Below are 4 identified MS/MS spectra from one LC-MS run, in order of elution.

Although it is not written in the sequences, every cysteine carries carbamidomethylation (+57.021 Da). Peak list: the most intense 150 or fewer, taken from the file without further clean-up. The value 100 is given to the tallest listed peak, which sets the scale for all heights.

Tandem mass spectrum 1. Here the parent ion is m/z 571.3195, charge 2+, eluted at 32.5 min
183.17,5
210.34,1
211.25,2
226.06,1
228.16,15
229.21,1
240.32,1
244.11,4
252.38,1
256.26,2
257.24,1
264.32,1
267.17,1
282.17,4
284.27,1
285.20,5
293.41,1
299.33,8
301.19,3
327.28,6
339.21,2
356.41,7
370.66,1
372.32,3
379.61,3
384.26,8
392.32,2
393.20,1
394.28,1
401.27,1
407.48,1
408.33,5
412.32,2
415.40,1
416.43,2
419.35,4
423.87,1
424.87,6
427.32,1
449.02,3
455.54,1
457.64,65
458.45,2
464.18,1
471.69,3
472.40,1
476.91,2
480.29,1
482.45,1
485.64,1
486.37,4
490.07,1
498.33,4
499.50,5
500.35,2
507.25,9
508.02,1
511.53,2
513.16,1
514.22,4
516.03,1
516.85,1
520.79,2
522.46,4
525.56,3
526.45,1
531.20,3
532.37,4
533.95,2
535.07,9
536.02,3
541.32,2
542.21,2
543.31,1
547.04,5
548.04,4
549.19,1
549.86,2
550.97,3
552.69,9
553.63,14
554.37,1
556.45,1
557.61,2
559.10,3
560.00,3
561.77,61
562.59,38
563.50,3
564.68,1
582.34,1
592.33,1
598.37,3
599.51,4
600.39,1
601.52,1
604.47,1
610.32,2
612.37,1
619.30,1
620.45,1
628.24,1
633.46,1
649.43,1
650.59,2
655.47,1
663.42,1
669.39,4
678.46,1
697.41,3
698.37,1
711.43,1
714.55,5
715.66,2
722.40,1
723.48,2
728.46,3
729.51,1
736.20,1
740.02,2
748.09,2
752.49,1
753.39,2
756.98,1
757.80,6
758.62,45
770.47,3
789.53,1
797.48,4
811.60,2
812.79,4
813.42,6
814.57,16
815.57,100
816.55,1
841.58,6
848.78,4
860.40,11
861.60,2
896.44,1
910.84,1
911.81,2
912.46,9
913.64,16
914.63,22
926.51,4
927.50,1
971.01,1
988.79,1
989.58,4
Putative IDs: {"AGVVGPELHEK(+6)": "99%"}
PTMs: a heavy SILAC label on K11
Labelled peaks: b3 at 228.16 | y2 at 282.17 | a4 at 299.33 | b4 at 327.28 | b5 at 384.26 | y3 at 419.35 | y8 2+ at 457.64 | y9 2+ at 507.25 | y4 at 532.37 | b8 at 723.48 | y6 at 758.62 | y7-H2O at 797.48 | y7 at 815.57 | y7 iso1 at 816.55 | b9 at 860.40 | y8 at 914.63 | b10 at 989.58

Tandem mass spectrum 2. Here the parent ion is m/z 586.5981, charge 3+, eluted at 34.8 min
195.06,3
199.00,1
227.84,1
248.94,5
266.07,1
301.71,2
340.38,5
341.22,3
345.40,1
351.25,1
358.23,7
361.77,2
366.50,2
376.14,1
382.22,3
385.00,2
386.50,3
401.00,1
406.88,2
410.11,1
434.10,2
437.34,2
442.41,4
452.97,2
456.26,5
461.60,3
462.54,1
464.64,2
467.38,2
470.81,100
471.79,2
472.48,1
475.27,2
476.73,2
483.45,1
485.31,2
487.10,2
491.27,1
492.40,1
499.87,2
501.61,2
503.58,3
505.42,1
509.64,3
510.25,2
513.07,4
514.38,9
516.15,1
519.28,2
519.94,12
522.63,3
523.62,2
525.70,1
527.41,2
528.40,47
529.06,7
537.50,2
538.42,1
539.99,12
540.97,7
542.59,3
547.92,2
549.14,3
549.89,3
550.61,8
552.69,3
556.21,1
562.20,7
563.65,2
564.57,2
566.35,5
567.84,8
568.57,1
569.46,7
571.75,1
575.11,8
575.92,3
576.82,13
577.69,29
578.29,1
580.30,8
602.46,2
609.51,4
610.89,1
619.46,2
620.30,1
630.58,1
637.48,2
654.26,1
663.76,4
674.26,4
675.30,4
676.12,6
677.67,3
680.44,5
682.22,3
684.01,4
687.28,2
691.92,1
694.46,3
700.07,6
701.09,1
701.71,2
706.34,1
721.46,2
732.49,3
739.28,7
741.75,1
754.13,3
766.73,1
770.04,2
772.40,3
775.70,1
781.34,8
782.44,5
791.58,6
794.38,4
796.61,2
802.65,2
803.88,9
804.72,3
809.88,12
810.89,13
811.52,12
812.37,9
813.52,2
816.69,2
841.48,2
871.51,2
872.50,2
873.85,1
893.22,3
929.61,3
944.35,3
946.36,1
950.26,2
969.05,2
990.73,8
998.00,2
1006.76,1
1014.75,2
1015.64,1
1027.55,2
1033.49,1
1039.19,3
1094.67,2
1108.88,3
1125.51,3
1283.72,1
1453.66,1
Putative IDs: {"HGYFCFHEAAEQQK(+6)": "99%"}
PTMs: a heavy SILAC label on K14
Labelled peaks: b2 at 195.06 | b3 at 358.23 | b8 2+ at 539.99 | y5 at 609.51 | b11 2+ at 675.30 | y6 at 680.44 | y13 2+ at 810.89

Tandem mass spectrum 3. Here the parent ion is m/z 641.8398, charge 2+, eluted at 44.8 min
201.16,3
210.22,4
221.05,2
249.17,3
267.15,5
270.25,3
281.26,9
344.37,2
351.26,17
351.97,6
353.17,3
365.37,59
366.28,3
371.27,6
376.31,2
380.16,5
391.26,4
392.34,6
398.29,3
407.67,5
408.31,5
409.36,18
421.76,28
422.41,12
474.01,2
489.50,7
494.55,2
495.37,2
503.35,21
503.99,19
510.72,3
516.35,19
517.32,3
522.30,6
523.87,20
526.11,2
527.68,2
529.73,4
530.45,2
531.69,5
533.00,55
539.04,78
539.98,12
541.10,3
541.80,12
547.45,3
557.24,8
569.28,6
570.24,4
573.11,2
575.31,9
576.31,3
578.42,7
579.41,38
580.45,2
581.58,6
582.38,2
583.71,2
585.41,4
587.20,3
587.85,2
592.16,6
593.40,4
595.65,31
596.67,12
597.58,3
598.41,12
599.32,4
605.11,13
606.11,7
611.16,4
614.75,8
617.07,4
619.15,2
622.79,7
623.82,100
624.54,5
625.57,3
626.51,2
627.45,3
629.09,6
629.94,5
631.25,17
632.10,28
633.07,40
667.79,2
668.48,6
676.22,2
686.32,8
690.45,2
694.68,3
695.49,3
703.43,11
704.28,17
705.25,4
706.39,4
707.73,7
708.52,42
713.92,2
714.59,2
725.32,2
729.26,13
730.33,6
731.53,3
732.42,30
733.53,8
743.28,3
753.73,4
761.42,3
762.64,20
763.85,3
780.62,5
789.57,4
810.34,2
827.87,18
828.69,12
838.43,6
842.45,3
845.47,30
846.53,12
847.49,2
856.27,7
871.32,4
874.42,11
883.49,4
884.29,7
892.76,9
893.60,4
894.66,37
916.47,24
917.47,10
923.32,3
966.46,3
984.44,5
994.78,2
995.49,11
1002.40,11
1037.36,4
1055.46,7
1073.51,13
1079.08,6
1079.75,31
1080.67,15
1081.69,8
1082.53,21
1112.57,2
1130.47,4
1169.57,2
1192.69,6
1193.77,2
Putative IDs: {"LSSTWEGIQAGK(+6)": "99%"}
PTMs: a heavy SILAC label on K12
Labelled peaks: b2 at 201.16 | y2 at 210.22 | b3-H2O at 270.25 | y3 at 281.26 | b4-H2O at 371.27 | y4-NH3 at 392.34 | y4 at 409.36 | y10-H2O 2+ at 533.00 | y10 2+ at 541.80 | a5 at 547.45 | b5 at 575.31 | b5 iso1 at 576.31 | y6 at 579.41 | y6 iso1 at 580.45 | precursor-H2O 2+ at 633.07 | y7-H2O at 690.45 | b6 at 704.28 | b6 iso1 at 705.25 | y7 at 708.52 | b7 at 761.42 | b8 at 874.42 | y8 at 894.66 | y9 at 995.49 | b10 at 1073.51 | y10 at 1082.53

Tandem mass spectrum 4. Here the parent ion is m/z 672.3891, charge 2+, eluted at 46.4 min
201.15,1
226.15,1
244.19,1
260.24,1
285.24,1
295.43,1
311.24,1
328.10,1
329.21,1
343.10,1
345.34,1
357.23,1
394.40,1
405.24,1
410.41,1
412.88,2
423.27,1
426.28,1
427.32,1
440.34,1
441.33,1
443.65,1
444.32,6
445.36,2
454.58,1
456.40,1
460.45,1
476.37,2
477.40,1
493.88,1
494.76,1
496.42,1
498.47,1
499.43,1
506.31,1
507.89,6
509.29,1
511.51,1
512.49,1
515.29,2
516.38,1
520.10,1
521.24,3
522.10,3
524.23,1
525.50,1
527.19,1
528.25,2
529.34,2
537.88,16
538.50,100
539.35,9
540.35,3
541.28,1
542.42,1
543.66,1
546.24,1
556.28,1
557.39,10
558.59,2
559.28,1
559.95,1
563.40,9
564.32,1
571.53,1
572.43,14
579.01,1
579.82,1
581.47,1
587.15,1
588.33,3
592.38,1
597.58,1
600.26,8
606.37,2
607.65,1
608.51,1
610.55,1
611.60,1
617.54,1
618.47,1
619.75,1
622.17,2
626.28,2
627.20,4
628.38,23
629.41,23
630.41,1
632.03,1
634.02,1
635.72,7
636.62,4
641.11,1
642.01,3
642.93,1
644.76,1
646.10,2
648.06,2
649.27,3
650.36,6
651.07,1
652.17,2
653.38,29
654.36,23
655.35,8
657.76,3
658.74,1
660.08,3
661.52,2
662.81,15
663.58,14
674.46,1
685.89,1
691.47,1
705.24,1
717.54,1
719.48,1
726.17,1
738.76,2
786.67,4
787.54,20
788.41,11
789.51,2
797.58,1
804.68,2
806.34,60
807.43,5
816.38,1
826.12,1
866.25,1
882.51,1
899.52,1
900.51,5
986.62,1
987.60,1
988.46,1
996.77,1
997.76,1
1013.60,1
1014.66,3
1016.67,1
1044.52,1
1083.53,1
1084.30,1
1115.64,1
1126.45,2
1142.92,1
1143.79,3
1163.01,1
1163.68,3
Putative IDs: {"TVENIK(+6)DPLFR(+6)": "99%"}
PTMs: a heavy SILAC label on K6 and a heavy SILAC label on R11
Labelled peaks: b4 at 444.32 | b4 iso1 at 445.36 | y8 2+ at 507.89 | y4-NH3 at 521.24 | y4 at 538.50 | b5 at 557.39 | y9-H2O 2+ at 563.40 | y9 2+ at 572.43 | y5 at 653.38 | y6 at 787.54 | b7 at 806.34 | b7 iso1 at 807.43 | y7 at 900.51 | y8 at 1014.66 | y9 at 1143.79 | b10 at 1163.68

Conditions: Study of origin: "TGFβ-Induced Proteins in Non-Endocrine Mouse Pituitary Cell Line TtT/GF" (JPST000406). Species sampled: Mus musculus. Recorded for this sample: strain: TtT/GF; material: cultured cells; silac mix: vehicle (light) and SB431542 TGFβ receptor I inhibitor (heavy); fraction: fraction 10. The proteins had been digested by trypsin. Source instrument: LTQ Orbitrap. Fragment m/z values are accurate only to about 0.5.